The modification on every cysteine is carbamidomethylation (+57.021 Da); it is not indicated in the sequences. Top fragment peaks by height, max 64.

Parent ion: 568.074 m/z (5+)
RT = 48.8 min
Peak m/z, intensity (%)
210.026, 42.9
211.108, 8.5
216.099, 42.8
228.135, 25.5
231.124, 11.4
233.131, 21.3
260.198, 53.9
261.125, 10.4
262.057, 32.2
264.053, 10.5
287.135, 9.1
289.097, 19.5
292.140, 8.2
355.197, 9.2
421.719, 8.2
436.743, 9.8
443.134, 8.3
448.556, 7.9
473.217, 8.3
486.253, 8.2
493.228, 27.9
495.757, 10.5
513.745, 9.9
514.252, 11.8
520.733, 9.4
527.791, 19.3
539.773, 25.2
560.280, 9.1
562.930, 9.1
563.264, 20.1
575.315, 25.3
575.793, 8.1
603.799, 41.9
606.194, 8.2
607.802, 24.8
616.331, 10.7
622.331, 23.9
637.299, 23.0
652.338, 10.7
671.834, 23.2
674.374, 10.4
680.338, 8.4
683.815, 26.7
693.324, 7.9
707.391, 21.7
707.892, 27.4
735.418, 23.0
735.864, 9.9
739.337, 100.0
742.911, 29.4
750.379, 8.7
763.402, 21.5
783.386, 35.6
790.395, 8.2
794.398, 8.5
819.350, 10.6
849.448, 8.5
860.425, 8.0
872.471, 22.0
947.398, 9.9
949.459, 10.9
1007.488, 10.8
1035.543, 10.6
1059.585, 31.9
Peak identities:
  260.20 y2
  289.10 CGA internal
  355.20 EKP internal
  421.72 y7-H2O^2
  527.79 b9^2
  539.77 y9^2
  563.26 b14^3
  603.80 y11^2
  607.80 b10^2
  652.34 y5
  671.83 b11^2
  683.82 y12^2
  735.86 b12^2
  739.34 y13-NH3^2
  860.43 y7
  1007.49 y8
Best hit: KHTGEKPYLCQQCGAAFAHNYDLK
Reliability: 0.90
Mods: only the fixed ones | Formula: C124H186N36O37S2 | Matched intensity: 35% | Bond coverage: 11 of 23 | Taxon: Homo sapiens | Stretches of unproven order: K1-L9, A18-H19, N20-D22, L23-K24
Probably mixed in: SQAPEKPLVISQMGSK, 3+, precursor 567.31. Ions: b2 216.10, b3 287.14, y6 637.30, y7 750.38, y8 849.45, y10 1059.59

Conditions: Sampled organism(s): Homo sapiens. Conditions of this sample: treatment: SP1 motif DNA; method: label-free; reduction/alkylation: DTT and iodoacetamide. Digestion: trypsin. How were the ions fragmented? By HCD.